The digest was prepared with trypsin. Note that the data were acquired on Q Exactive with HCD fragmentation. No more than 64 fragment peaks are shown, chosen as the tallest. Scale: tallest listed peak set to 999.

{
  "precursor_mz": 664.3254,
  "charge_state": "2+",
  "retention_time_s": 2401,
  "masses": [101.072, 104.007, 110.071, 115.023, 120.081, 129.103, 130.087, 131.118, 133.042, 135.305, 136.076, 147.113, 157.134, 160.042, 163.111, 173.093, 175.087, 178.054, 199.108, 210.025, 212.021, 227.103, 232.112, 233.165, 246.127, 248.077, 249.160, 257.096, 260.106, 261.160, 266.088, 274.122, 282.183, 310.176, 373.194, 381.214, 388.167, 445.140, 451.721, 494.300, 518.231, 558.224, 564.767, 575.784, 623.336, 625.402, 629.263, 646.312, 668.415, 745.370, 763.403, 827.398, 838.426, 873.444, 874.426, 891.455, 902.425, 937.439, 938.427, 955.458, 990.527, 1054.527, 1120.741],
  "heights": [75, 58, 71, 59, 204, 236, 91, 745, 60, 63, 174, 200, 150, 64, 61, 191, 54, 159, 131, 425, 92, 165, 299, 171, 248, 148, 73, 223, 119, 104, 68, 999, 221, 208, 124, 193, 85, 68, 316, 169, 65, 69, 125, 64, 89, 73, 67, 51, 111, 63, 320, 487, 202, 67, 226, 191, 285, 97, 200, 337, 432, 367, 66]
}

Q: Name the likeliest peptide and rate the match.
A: LC(cam)VQGM(ox)ELAYK [99%]

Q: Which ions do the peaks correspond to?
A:
  274.122 b2
  827.398 y7
  990.527 y9-CH4SO
  1054.527 y9
  955.458 y8
  763.403 y7-CH4SO
  246.127 a2
  129.103 y1-H2O
  310.176 y2
  938.427 y8-NH3
  147.113 y1
  381.214 y3
  891.455 y8-CH4SO
  136.076 Y immonium
  494.300 y4
  373.194 b3
  937.439 y8-H2O
  130.087 y1-NH3
  623.336 y5
  388.167 C(cam)VQ internal
  101.072 Q immonium
  133.042 C(cam) immonium